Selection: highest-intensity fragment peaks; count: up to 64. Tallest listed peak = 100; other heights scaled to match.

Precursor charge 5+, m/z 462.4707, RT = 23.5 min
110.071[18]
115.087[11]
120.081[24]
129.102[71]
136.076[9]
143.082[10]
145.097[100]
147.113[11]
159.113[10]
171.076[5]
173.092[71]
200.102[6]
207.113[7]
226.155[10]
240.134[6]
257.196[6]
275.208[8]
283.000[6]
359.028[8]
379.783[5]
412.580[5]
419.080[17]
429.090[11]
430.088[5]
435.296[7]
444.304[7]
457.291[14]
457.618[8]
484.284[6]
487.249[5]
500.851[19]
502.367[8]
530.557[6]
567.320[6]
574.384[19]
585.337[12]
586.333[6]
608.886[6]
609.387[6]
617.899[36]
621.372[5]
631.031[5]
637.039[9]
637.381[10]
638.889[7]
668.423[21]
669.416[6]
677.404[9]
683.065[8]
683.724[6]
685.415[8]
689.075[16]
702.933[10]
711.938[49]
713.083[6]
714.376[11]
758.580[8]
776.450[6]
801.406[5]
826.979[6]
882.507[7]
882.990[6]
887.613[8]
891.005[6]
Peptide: TAAGVKQTESTSFLEKKVKKK
Certainty: secure, 99%
Modifications: none; Calculated monoisotopic mass: 2307.3162 Da; Precursor error: +0.4 ppm; Backbone bonds with an ion: 16 of 20; Species: Homo sapiens; Precursor neutral mass: 2307.317 Da
Interpreted peaks:
110.071[18] <none>
115.087[11] <internal-AA-CO>
120.081[24] <F immonium>
129.102[71] <y(1)-H2O>
136.076[9] <none>
143.082[10] <internal-AA>
145.097[100] <a(2)>
147.113[11] <y(1)>
159.113[10] <none>
171.076[5] <none>
173.092[71] <b(2)>
200.102[6] <internal-AAG>
207.113[7] <none>
226.155[10] <none>
240.134[6] <none>
257.196[6] <y(2)-H2O>
275.208[8] <y(2)>
283.000[6] <none>
359.028[8] <none>
379.783[5] <y(6)++>
412.580[5] <none>
419.080[17] <none>
429.090[11] <none>
430.088[5] <none>
435.296[7] <y(7)-H2O++>
444.304[7] <y(7)++>
457.291[14] <none>
457.618[8] <none>
484.284[6] <none>
487.249[5] <b(10)++>
500.851[19] <y(8)++>
502.367[8] <y(4)>
530.557[6] <none>
567.320[6] <none>
574.384[19] <y(9)++>
585.337[12] <none>
586.333[6] <none>
608.886[6] <y(10)-H2O++>
609.387[6] <y(10)-NH3++>
617.899[36] <y(10)++>
621.372[5] <none>
631.031[5] <none>
637.039[9] <y(16)+++>
637.381[10] <none>
638.889[7] <none>
668.423[21] <y(11)++>
669.416[6] <none>
677.404[9] <none>
683.065[8] <none>
683.724[6] <none>
685.415[8] <none>
689.075[16] <y(18)+++>
702.933[10] <y(12)-H2O++>
711.938[49] <y(12)++>
713.083[6] <none>
714.376[11] <none>
758.580[8] <none>
776.450[6] <y(13)++>
801.406[5] <none>
826.979[6] <y(14)++>
882.507[7] <y(15)-NH3++>
882.990[6] <none>
887.613[8] <y(7)>
891.005[6] <y(15)++>

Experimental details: The study covers Escherichia coli and Homo sapiens. Sample conditions: strain: A549; material: cells. No digest: the peptides were measured without adding a protease. Peptides were fragmented with HCD and the spectra were recorded on Orbitrap Exploris 480.